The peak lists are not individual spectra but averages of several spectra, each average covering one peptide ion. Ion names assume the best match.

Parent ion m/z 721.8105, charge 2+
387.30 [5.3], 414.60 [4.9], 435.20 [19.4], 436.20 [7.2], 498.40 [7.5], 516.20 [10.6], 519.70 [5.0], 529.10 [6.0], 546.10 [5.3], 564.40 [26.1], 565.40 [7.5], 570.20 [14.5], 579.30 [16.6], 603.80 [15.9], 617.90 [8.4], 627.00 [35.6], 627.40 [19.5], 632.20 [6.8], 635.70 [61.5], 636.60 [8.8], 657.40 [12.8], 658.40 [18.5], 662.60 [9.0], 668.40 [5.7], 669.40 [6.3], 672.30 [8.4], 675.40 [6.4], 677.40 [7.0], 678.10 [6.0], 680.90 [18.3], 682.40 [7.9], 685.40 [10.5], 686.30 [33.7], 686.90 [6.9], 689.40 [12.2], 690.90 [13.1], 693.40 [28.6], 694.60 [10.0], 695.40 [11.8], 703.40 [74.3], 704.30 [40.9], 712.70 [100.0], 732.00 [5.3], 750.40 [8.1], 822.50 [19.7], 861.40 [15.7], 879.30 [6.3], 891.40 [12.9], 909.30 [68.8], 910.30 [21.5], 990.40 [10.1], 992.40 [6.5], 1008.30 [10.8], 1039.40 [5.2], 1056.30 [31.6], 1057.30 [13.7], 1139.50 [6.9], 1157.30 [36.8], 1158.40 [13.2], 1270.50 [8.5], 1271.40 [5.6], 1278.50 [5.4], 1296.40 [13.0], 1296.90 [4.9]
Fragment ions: {"y3 +C[Carbamidomethyl]QK": 435.20, "y4 +E": 564.40, "y5 +E": 693.40, "y6 +E": 822.50, "y7 +S": 909.30, "y8 +M[Oxidation]": 1056.30, "y9 +T": 1157.30, "y9²⁺": 579.30, "y10 +L": 1270.50, "y10²⁺": 635.70, "b4": 387.30, "b7 +M[Oxidation]SE": 750.40, "b8 +E": 879.30, "b9 +E": 1008.30, "b11 +C[Carbamidomethyl]Q": 1296.40, "y4-H2O": 546.10, "y7-H2O": 891.40, "y8-NH3": 1039.40, "y9-H2O": 1139.50, "b5-H2O": 516.20, "b8-H2O": 861.40, "b9-H2O": 990.40, "b11-H2O": 1278.50, "precursor-H2O²⁺": 712.70, "y3 M+1": 436.20, "y4 M+1": 565.40, "y5 M+1": 694.60, "y7 M+1": 910.30, "y8 M+1": 1057.30, "y9 M+1": 1158.40, "y10 M+1": 1271.40}
Interpretation: TALTM[Oxidation]SEEEC[Carbamidomethyl]QK (confident)
Molecular formula: C56H95N15O25S2 | Calculated monoisotopic mass: 1441.6065 Da | Share of listed intensity explained: 57% | Bonds covered: 9 of 11 | Taxon: Schizosaccharomyces pombe

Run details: Sample origin: Schizosaccharomyces pombe. Fragmentation method: CID. The fragment scans are low resolution (about ±0.5 m/z).